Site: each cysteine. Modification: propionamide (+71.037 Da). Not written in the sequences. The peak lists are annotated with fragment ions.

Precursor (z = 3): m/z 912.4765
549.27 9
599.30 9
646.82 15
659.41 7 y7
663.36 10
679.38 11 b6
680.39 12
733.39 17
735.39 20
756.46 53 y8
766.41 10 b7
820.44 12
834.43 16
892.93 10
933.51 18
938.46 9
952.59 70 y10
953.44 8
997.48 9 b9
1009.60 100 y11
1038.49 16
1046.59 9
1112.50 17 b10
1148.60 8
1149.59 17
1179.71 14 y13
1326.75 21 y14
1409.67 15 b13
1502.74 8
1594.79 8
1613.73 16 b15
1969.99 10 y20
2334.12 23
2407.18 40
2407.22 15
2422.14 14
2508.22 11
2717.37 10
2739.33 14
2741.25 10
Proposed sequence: IVGYFVSGCDPSIM[+15.9949]GIGPVPAISGALK - probable, 90%
Mods: oxidation on M14
Calculated mass: 2734.4074 Da
Mass error: +0.1 ppm
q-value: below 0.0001
Organism: Homo sapiens
Observed mass: 2734.408 Da
Order not shown by the fragments: I1-V6, G8-C9, P11-I13, P18-V19, A21-K27

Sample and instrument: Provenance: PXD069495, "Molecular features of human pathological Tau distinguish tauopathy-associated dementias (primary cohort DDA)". Material from Homo sapiens was analysed. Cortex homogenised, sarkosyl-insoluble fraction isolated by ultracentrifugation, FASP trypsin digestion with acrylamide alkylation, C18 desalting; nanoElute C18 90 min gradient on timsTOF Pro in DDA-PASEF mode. Recorded for this sample: material: cerebral cortex; clinical group: chronic traumatic encephalopathy; extract: sarkosyl-insoluble fraction. The enzyme used for digestion was trypsin. Measured on timsTOF Pro.